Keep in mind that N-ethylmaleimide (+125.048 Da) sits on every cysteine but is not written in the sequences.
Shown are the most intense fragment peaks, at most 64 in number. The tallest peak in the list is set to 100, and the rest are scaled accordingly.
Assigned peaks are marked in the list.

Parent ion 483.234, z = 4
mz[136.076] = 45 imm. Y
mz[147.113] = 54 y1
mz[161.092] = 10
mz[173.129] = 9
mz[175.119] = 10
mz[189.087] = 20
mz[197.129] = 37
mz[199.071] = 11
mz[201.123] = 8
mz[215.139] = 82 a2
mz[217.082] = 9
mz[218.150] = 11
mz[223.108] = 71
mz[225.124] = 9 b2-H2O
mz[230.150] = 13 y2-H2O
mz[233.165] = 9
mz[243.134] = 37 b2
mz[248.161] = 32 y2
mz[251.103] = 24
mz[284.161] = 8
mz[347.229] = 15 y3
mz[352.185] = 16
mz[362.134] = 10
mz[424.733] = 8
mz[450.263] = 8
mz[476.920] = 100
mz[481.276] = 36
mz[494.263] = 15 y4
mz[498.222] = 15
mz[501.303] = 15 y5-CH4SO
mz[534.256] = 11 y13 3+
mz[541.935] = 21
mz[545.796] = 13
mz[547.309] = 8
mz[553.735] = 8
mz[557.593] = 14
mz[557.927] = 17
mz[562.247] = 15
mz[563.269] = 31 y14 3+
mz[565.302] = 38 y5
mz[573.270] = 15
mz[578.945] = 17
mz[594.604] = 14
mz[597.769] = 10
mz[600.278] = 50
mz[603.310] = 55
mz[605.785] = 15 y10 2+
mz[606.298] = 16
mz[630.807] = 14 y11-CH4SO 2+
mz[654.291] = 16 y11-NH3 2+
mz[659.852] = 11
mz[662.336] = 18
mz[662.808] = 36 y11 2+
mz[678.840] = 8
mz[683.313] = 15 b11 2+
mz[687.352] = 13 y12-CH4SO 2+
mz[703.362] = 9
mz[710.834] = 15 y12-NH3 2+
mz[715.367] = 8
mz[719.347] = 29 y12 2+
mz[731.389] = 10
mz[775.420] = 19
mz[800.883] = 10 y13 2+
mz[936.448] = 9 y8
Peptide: LESYINHHNEQAM[Oxidation]VTK [99%]
PTMs: oxidation on M13; Formula: C82H128N24O28S; Calculated mass: 1928.9051 Da; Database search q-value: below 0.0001; Species: Drosophila melanogaster; Precursor neutral mass: 1928.907 Da; Stretches of unproven order: L1-E2, N9-Q11

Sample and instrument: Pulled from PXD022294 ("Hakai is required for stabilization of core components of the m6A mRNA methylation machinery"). The biological material was derived from Drosophila melanogaster. Sample details: strain: S2R+; material: cells; genotype: control knockdown (lacZ dsRNA). The proteins underwent trypsin digestion. Instrument used: Q Exactive Plus. Fragmentation used: HCD.